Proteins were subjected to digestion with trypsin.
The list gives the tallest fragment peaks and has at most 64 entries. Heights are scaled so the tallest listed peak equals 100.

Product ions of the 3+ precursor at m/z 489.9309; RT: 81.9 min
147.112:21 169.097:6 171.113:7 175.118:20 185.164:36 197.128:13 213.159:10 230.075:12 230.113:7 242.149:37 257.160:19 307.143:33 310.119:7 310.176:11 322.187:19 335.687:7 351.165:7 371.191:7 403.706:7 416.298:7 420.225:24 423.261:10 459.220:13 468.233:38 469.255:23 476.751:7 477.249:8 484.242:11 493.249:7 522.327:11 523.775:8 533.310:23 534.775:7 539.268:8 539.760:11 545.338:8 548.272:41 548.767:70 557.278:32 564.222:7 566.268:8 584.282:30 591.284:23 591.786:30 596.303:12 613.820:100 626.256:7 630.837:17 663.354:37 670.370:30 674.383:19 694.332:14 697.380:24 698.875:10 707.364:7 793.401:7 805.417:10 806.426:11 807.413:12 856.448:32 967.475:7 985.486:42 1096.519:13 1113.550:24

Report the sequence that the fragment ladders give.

Precursor (3+) at m/z 489.9309: neutral mass 1466.771 Da.

y ions in order from the C-terminus, measured from water plus a proton (19.018):
y1 147.112: +128.094 = K
y2 307.143: +160.031 = C(+57.02)
y3 420.225: +113.082 = L/I
y4 533.310: +113.085 = L/I
y5 670.370: +137.060 = H
y6 856.448: +186.078 = W
y7 985.486: +129.038 = E
y8 1113.550: +128.064 = Q
Subtract the last y ion from the whole peptide (MH+): 354.23 = a gap that this step does not resolve

Result: [354.23]QEWHLLC(cam)K, incomplete where a mass is shown. Any L could be I.

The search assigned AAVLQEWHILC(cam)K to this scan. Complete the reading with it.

AAVL weighs 354.227, for the gap of 354.23.
The whole peptide comes to 1466.770 Da, against 1466.771 measured.

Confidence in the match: 0.99
What each peak is: 613.820 -> y9^2+, 548.767 -> y8-NH3^2+, 985.486 -> y7, 548.272 -> y8-H2O^2+, 242.149 -> b3, 663.354 -> y10^2+, 185.164 -> int VL-CO, 307.143 -> y2, 856.448 -> y6, 557.278 -> y8^2+, 670.370 -> y5, 420.225 -> y3, 1113.550 -> y8, 533.310 -> y4, 147.112 -> y1, 1096.519 -> y8-NH3, 484.242 -> y7-H2O^2+, 213.159 -> int VL, 698.875 -> y11^2+, 566.268 -> int EWHI, 171.113 -> int AV, 967.475 -> y7-H2O, 335.687 -> y5^2+, 493.249 -> y7^2+, 371.191 -> int LQE